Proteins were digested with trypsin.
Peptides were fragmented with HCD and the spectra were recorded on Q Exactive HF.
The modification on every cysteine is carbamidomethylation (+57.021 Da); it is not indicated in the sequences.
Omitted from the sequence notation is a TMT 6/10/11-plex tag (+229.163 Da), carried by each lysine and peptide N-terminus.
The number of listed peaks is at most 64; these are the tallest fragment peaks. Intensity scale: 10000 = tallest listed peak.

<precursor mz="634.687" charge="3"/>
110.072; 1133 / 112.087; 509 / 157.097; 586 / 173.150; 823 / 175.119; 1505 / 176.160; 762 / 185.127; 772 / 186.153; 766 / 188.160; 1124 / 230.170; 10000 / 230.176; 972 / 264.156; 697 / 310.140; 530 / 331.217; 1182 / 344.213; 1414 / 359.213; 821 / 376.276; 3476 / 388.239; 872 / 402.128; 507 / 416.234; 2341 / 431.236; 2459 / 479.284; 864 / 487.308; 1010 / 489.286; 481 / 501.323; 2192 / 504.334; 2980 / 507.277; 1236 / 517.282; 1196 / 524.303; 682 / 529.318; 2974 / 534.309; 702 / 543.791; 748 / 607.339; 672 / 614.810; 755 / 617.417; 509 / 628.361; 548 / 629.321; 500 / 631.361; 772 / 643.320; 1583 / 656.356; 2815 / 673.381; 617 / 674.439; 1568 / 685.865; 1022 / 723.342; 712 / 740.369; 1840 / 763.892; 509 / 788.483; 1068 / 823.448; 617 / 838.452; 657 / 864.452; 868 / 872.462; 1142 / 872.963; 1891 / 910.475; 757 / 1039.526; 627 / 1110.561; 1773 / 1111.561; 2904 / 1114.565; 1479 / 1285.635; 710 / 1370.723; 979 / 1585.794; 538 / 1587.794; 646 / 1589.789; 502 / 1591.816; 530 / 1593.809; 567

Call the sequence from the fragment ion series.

Given a precursor m/z of 634.687 and a charge of 3+, the neutral mass equals 1901.039 Da.

Reading from the C-terminal end, the y series starts at water plus a proton (19.018):
y1 376.276: +357.258 = K(+229.16)
y2 504.334: +128.058 = Q
y3 617.417: +113.083 = L/I
y4 674.439: +57.022 = G
y5 788.483: +114.044 = N
Mass difference, last y ion to MH+: 1113.56 = unidentified residues

Here is the b series, read from the N-terminus and starting from a proton (1.007):
b1 331.217: +330.210 = T with the terminal +229.16
b2 388.239: +57.022 = G
b3 517.282: +129.043 = E
b4 673.381: +156.099 = R
b(n) 1114.565: +441.184 = unidentified residues
b(n) 1285.635: +171.070 = a gap that fits G + N (order open)
Going from the last b ion to the whole peptide (MH+ minus water): 598.40 = unidentified residues

Sequence with mass gaps: TGER<gap 441.184>NGLQK. Each L may be isoleucine.

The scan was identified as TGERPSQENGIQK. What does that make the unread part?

441.184 Da is PSQE, whose residues add up to 441.186.
Peptide mass: 1901.037 Da (calculated).

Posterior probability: 0.99
Matched peaks:
imm. R-NH3 112.087
cleaved tag 230.170
b1 331.217
y1 376.276
b2 388.239
y2-NH3 487.308
a3 489.286
y2 504.334
b3 517.282
b9++ 614.810
y3 617.417
b10++ 643.320
b4-NH3 656.356
b4 673.381
y4 674.439
b12++ 763.892
y5 788.483
b8 1114.565
b10 1285.635